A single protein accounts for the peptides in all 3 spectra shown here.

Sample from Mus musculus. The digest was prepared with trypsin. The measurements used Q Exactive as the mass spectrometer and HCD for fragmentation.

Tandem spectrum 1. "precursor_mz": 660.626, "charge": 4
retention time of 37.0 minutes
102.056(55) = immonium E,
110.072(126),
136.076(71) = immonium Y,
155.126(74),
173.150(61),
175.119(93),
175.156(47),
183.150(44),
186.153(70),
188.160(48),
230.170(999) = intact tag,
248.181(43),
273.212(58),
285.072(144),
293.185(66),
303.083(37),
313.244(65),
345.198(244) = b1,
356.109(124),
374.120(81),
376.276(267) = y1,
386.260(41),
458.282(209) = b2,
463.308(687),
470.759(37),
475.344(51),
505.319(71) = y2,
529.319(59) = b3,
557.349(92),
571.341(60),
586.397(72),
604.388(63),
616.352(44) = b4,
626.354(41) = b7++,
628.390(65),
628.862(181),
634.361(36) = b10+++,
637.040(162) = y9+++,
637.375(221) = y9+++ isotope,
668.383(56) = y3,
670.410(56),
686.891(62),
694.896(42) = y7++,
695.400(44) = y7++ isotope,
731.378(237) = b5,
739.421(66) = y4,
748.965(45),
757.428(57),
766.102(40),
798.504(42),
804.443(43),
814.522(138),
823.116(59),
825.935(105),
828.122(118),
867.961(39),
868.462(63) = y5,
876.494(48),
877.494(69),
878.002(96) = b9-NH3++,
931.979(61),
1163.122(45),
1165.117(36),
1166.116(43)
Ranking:
1. (tmt)-DIASDYK(tmt)YK(tmt)EAYEK(tmt) (99%)

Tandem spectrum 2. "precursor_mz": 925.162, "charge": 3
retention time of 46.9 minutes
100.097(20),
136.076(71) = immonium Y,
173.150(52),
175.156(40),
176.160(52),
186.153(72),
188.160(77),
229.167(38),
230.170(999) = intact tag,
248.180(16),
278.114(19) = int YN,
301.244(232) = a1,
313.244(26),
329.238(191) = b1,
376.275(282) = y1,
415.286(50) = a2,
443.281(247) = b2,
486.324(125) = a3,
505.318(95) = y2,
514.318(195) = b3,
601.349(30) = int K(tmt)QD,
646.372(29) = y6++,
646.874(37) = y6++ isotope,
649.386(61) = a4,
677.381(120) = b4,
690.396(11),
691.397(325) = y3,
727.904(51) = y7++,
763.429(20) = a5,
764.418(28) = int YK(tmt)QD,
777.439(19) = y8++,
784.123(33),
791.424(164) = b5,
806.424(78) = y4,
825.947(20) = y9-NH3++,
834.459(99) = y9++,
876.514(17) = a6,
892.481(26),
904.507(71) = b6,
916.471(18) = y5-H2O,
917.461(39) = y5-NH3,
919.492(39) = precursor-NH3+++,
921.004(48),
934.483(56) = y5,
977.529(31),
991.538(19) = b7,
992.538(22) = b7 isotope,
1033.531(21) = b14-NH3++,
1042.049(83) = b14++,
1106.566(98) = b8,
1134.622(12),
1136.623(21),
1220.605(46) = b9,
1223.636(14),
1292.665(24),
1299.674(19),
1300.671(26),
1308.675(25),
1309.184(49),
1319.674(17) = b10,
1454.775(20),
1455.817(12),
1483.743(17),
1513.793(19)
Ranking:
1. (tmt)-VNAYNLSDNVYK(tmt)QDWEK(tmt) (99%)

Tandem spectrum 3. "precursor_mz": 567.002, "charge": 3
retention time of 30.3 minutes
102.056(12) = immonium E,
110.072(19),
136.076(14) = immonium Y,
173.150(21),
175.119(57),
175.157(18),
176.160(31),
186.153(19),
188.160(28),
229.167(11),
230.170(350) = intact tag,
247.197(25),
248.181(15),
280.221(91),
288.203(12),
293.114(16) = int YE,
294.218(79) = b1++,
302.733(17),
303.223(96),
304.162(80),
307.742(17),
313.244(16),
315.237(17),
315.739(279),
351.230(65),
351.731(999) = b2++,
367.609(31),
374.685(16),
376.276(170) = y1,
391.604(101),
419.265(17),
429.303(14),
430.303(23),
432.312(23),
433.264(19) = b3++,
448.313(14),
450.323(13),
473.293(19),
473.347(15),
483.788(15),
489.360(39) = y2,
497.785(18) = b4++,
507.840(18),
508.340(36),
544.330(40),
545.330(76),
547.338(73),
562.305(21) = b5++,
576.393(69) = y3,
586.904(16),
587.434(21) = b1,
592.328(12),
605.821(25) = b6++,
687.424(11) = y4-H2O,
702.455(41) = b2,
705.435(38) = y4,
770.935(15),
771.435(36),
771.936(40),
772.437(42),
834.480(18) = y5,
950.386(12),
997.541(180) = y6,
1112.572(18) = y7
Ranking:
1. (tmt)-K(tmt)DYEESIK(tmt) (99%)

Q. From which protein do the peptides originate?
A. Nebulin (Neb, A0A571BF58).